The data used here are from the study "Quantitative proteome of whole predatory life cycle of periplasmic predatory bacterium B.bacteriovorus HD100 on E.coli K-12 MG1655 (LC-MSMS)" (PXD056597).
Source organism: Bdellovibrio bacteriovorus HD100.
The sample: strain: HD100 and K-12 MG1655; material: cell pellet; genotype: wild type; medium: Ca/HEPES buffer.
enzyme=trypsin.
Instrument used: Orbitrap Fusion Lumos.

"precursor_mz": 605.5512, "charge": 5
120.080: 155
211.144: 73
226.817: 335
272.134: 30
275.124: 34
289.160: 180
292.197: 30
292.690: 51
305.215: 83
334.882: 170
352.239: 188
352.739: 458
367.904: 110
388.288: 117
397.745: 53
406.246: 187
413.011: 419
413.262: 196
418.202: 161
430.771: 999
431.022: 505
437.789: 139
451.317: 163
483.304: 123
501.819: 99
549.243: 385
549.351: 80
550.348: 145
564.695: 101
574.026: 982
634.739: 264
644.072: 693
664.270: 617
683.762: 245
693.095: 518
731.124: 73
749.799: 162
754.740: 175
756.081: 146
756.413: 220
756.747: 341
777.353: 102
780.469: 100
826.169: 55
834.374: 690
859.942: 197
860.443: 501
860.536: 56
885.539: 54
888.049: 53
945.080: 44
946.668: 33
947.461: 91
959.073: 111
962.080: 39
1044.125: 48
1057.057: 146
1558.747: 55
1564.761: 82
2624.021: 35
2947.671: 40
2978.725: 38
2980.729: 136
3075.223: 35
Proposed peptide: [TMTpro]-HK[TMTpro]QVDK[TMTpro]APLFIGIDMEGGR [99%]
Mods: a TMTpro tag on the N-terminus, a TMTpro tag on K2 and a TMTpro tag on K6; Chemical formula: C117[13C]21H226N30[15N]6O36S; Calculated monoisotopic mass: 3022.7208 Da; Precursor error: -0.4 ppm; Intensity explained: 46%; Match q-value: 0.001; Protein's organism: Bdellovibrio bacteriovorus; Observed mass: 3022.720 Da
Annotated peaks:
120.080: 155 imm F
211.144: 73 int PL
226.817: 335 ?
272.134: 30 y3-NH3
275.124: 34 y5(2+)
289.160: 180 y3
292.197: 30 b2(3+)
292.690: 51 ?
305.215: 83 whole tag
334.882: 170 b3(3+)
352.239: 188 ?
352.739: 458 ?
367.904: 110 b4(3+)
388.288: 117 ?
397.745: 53 ?
406.246: 187 b5(3+)
413.011: 419 ?
413.262: 196 ?
418.202: 161 y4
430.771: 999 ?
431.022: 505 ?
437.789: 139 b2(2+)
451.317: 163 ?
483.304: 123 ?
501.819: 99 b3(2+)
549.243: 385 y5
549.351: 80 ?
550.348: 145 b6(3+)
564.695: 101 ?
574.026: 982 b7(3+)
634.739: 264 ?
644.072: 693 b9(3+)
664.270: 617 y6
683.762: 245 ?
693.095: 518 b10(3+)
731.124: 73 ?
749.799: 162 b12(3+)
754.740: 175 ?
756.081: 146 ?
756.413: 220 ?
756.747: 341 ?
777.353: 102 y7
780.469: 100 ?
826.169: 55 ?
834.374: 690 y8
859.942: 197 ?
860.443: 501 ?
860.536: 56 b7(2+)
885.539: 54 ?
888.049: 53 ?
945.080: 44 ?
946.668: 33 ?
947.461: 91 y9
959.073: 111 ?
962.080: 39 ?
1044.125: 48 ?
1057.057: 146 ?
1558.747: 55 ?
1564.761: 82 ?
2624.021: 35 ?
2947.671: 40 ?
2978.725: 38 ?
2980.729: 136 ?
3075.223: 35 ?